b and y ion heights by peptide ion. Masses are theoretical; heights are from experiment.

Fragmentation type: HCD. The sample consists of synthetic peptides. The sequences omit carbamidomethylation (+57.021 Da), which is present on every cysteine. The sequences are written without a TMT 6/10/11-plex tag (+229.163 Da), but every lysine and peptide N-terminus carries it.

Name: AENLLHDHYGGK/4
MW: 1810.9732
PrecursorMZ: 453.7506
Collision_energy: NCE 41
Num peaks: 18
301.207 270 b1
376.276 190 y1
395.724 60 y5^2
430.250 529 b2
433.297 240 y2
454.264 70 b6^2
490.319 929 y3
511.777 80 b7^2
521.767 40 y7^2
544.293 999 b3
580.307 20 b8^2
653.382 390 y4
657.377 340 b4
770.461 200 b5
790.441 110 y5
905.468 50 y6
907.520 20 b6
1022.547 50 b7

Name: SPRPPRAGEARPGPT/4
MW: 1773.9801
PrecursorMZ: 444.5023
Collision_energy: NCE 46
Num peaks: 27
217.118 480 y2
274.140 100 y3
285.682 440 b3^2
307.526 70 b6^3
317.202 999 b1
334.208 110 b4^2
350.212 20 b8^3
371.193 180 y4
382.734 10 b5^2
393.226 210 b9^3
416.905 140 b10^3
468.939 10 b11^3
486.936 60 y14^3
501.290 30 b12^3
506.270 60 y10^2
524.814 20 b8^2
527.294 40 y5
554.797 110 y11^2
570.356 40 b3
589.336 120 b9^2
598.331 170 y6
603.323 280 y12^2
624.854 340 b10^2
727.373 20 y7
764.462 20 b5
784.395 70 y8
855.432 100 y9

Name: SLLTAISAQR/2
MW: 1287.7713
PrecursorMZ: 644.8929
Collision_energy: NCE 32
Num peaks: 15
175.119 929 y1
317.202 599 b1
374.215 80 y3
430.286 659 b2
461.247 210 y4
543.370 749 b3
574.331 110 y5
715.455 999 b5
746.416 729 y7
828.539 769 b6
859.500 689 y8
915.571 440 b7
972.584 509 y9
986.608 210 b8
1114.667 400 b9

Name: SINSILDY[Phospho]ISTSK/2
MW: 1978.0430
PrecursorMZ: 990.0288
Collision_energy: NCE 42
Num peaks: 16
317.202 999 b1
376.276 509 y1
430.286 480 b2
463.308 480 y2
544.329 649 b3
564.355 330 y3
631.361 879 b4
651.387 500 y4
744.445 470 b5
764.472 170 y5
857.529 190 b6
972.556 599 b7
1007.501 160 y6
1122.528 60 y7
1215.586 90 b8
1235.612 110 y8

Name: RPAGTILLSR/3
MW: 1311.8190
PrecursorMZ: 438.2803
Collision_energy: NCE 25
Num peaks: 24
175.119 999 y1
188.121 10 y3^2
193.639 290 b1^2
244.663 200 y4^2
262.151 170 y2
277.684 70 b3^2
306.195 120 b4^2
356.719 200 b5^2
375.235 509 y3
386.271 90 b1
413.261 410 b6^2
464.285 80 y9^2
469.803 919 b7^2
488.319 749 y4
526.345 799 b8^2
569.861 689 b9^2
601.403 240 y5
611.383 20 b4
712.430 40 b5
759.472 100 y7
825.514 40 b6
830.509 30 y8
927.562 120 y9
938.598 80 b7

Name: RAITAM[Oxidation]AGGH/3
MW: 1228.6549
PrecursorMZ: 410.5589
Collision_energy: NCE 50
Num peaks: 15
156.077 999 y1
193.639 160 b1^2
213.098 160 y2
229.158 50 b2^2
270.120 90 y3
285.700 20 b3^2
336.224 110 b4^2
341.157 60 y4
371.742 140 b5^2
386.271 50 b1
445.260 10 b6^2
457.308 60 b2
570.393 20 b3
671.440 60 b4
742.477 60 b5

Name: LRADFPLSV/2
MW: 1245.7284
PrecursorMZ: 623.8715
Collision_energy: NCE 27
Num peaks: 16
118.086 40 y1
205.118 410 y2
318.202 10 y3
343.213 609 b4^2
343.254 30 b1
415.255 200 y4
416.748 290 b5^2
465.274 380 b6^2
499.355 20 b2
521.816 989 b7^2
562.324 330 y5
565.332 999 b8^2
685.419 370 b4
832.488 100 b5
1042.625 120 b7
1129.657 10 b8

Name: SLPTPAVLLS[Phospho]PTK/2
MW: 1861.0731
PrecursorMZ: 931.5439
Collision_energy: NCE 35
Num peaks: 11
317.202 549 b1
376.276 370 y1
430.286 999 b2
477.323 40 y2
527.339 40 b3
574.376 749 y3
628.387 400 b4
796.477 150 b6
895.545 230 b7
1008.629 140 b8
1121.713 70 b9

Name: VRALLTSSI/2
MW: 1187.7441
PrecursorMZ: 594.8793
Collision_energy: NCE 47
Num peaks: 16
132.102 980 y1
219.134 999 y2
306.166 38 y3
329.239 452 b1
335.234 603 b4^2
391.776 358 b5^2
442.300 245 b6^2
485.340 283 b2
485.816 132 b7^2
529.332 57 b8^2
556.377 170 b3
669.461 245 b4
782.545 113 b5
860.520 19 y8
883.593 38 b6
970.625 38 b7